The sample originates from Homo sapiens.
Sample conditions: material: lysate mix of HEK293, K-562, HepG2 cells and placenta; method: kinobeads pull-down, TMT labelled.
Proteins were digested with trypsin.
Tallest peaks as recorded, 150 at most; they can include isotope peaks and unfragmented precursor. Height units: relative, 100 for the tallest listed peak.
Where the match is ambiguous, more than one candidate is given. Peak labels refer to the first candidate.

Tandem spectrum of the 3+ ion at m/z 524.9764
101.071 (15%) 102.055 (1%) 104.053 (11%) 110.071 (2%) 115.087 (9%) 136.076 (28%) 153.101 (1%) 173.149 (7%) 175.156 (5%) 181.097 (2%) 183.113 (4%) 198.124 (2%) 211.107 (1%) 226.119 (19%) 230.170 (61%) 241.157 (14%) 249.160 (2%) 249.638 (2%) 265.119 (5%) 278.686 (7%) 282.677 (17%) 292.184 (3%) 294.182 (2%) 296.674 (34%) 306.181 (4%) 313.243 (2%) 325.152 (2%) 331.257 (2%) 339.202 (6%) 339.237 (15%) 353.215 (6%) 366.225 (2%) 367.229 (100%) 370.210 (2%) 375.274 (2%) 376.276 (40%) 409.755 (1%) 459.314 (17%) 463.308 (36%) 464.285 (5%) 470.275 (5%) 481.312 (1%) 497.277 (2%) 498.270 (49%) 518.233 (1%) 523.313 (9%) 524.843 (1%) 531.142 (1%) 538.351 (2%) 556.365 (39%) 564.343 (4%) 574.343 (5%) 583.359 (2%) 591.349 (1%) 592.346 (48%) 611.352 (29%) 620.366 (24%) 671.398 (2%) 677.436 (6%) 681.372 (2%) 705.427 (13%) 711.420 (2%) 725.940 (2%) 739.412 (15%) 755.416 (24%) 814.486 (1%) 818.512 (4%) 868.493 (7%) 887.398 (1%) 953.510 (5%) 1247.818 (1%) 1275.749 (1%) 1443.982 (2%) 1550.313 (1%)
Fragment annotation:
376.276: y1
463.308: y2
755.416: y4
868.493: y5
367.229: b1
464.285: b2
592.346: b3
296.674: b3^2
705.427: b4
353.215: b4^2
818.512: b5
409.755: b5^2
574.343: y3-H2O
339.237: a1
564.343: a3
198.124: internal-PQ-CO
226.119: internal-PQ
339.202: internal-PQL
101.071: imm(Q)
102.055: imm(E)
110.071: imm(H)
136.076: imm(Y)
230.170: intact tag
First choice: (tmt)-HPQLLYESK(tmt)
ID confidence: 99%
Bond coverage: 7 of 8
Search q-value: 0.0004
Order taken from the database: Y6-E7